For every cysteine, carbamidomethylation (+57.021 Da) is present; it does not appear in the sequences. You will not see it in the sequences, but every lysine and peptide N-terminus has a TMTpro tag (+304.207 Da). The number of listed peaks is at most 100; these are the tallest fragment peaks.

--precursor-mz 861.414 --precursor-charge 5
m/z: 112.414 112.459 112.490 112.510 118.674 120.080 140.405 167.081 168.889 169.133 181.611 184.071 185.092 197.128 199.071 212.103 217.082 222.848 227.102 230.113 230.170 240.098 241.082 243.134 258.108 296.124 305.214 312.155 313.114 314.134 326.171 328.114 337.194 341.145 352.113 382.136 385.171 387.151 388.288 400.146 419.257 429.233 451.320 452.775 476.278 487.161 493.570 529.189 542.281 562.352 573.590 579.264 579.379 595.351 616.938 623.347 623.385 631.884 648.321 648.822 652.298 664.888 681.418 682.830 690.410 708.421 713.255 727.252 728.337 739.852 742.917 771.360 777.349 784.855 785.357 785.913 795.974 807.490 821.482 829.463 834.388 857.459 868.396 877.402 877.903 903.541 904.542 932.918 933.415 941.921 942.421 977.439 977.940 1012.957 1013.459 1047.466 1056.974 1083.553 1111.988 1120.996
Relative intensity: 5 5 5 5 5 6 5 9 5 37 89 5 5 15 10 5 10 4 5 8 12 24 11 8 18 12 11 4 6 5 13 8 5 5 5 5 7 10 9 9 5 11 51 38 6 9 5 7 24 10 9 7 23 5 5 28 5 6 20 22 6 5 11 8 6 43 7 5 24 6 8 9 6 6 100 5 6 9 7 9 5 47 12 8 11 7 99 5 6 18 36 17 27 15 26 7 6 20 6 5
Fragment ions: 451.320 -> y1 +K | 579.379 -> y2 +Q | 708.421 -> y3 +E | 807.490 -> y4 +V | 904.542 -> y5 +P | 452.775 -> y5^2 | 419.257 -> b1 +N | 476.278 -> b2 +G | 623.347 -> b3 +F | 857.459 -> b5 +PH | 429.233 -> b5^2 | 1083.553 -> b7 +PE | 542.281 -> b7^2 | 648.321 -> b9^2 +PD | 728.337 -> b10^2 +C | 785.357 -> b11^2 +N | 877.402 -> b13^2 +PS | 941.921 -> b14^2 +E | 977.439 -> b15^2 +A | 1012.957 -> b16^2 +A | 1120.996 -> b18^2 +SE | 562.352 -> y2-17 | 690.410 -> y3-18 | 868.396 -> b13-18^2 | 932.918 -> b14-18^2 | 933.415 -> b14-17^2 | 1047.466 -> b17-18^2 | 1111.988 -> b18-18^2 | 595.351 -> a3 | 829.463 -> a5 | 167.081 -> internal-PS-18 | 169.133 -> internal-PV-28 | 185.092 -> internal-PS | 197.128 -> internal-PV | 199.071 -> internal-SE-18 | 212.103 -> internal-NP | 217.082 -> internal-SE | 227.102 -> internal-PE | 230.113 -> internal-AAS | 240.098 -> internal-EQ-18 | 243.134 -> internal-EI | 258.108 -> internal-EQ | 296.124 -> internal-PSE-18 | 314.134 -> internal-PSE | 326.171 -> internal-PVE | 385.171 -> internal-PSEA | 387.151 -> internal-EQE | 487.161 -> internal-PDCN | 713.255 -> internal-PEPDCN | 120.080 -> imm F | 305.214 -> intact tag | 648.822 -> b9^2 isotope | 877.903 -> b13^2 isotope | 942.421 -> b14^2 isotope | 977.940 -> b15^2 isotope | 1013.459 -> b16^2 isotope
Leading candidate: NGFPHPEPDCNPSEAASEESNSEIEQEIPVEQK
Estimated confidence: 0.99
Next best: none found
Chemical formula: C170[13C]14H282N44[15N]4O68S | Intensity explained: 74% | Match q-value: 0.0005 | Source protein: Nucleolar RNA helicase 2 (DDX21, Q9NR30) | Protein's organism: Homo sapiens | Order not shown by the fragments: P4-H5, P6-E7, P8-D9, P12-S13, S17-E18, E19-I28

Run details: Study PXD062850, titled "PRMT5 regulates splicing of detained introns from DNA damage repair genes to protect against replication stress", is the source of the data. Species of origin: Homo sapiens. Sample details: material: Merkel cell carcinoma cells. Enzyme used for proteolysis: trypsin. Mass spectrometer Orbitrap Eclipse, fragmentation HCD.